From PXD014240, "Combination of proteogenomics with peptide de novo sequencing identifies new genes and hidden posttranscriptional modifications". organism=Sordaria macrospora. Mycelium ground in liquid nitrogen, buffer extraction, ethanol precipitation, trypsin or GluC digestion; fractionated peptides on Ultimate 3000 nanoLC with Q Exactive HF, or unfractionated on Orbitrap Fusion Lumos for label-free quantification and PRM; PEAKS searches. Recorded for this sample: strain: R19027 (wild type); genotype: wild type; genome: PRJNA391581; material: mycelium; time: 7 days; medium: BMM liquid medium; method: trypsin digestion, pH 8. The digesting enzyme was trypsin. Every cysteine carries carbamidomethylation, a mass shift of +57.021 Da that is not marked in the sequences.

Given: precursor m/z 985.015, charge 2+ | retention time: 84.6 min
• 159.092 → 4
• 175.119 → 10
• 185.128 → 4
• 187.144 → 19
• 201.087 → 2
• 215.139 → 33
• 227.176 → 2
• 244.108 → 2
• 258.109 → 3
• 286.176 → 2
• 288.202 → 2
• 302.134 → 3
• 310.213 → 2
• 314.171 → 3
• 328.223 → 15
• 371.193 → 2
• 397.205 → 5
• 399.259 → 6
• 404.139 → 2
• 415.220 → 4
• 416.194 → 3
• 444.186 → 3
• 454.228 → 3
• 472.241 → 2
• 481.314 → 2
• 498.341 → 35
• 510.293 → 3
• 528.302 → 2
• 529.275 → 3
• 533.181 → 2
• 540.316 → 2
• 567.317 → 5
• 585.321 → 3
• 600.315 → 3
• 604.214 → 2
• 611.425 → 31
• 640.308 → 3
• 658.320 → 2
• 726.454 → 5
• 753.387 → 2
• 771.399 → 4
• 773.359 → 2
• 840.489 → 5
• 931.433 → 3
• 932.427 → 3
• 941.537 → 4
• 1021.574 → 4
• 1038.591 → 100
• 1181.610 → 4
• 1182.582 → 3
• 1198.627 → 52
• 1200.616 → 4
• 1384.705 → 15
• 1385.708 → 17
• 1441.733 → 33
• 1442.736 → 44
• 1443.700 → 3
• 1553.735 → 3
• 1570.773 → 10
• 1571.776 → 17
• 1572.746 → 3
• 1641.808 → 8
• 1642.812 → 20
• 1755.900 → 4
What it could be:
1. TLIAEGWCPTNDLPLIR [confident]
Molecular formula: C88H141N23O26S; Theoretical neutral mass: 1968.0139 Da; Explained intensity: 87%; Backbone bonds with an ion: 14 of 16; Source protein: V-type proton ATPase subunit a (SMACR_08441, A0A8S8ZFZ8); Location: 264-280; Taxon: Sordaria macrospora; Precursor neutral mass: 1968.015 Da; Residues whose order the peaks leave open: T1-L2, P14-L15
Assigned peaks: immonium W = 159.09, y1 = 175.12, int(IA) = 185.13, a2 = 187.14, int(AE) = 201.09, b2 = 215.14, int(LI) = 227.18, int(GW) = 244.11, int(AEG) = 258.11, y2 = 288.20, b3-H2O = 310.21, int(IAE) = 314.17, b3 = 328.22, int(IAEG) = 371.19, b4 = 399.26, int(GWC) = 404.14, int(AEGW) = 444.19, y4-NH3 = 481.31, y4 = 498.34, b5-H2O = 510.29, b5 = 528.30, int(EGWC) = 533.18, b6-H2O = 567.32, b6 = 585.32, y5 = 611.43, y6 = 726.45, b7-H2O = 753.39, b7 = 771.40, y7 = 840.49, b8 = 931.43, y8 = 941.54, y9-NH3 = 1021.57, y9 = 1038.59, y10-NH3 = 1181.61, y10 = 1198.63, y11 = 1384.71, y11 iso1 = 1385.71, y12 = 1441.73, y12 iso1 = 1442.74, y13-NH3 = 1553.74, y13 = 1570.77, y13 iso1 = 1571.78, y14 = 1641.81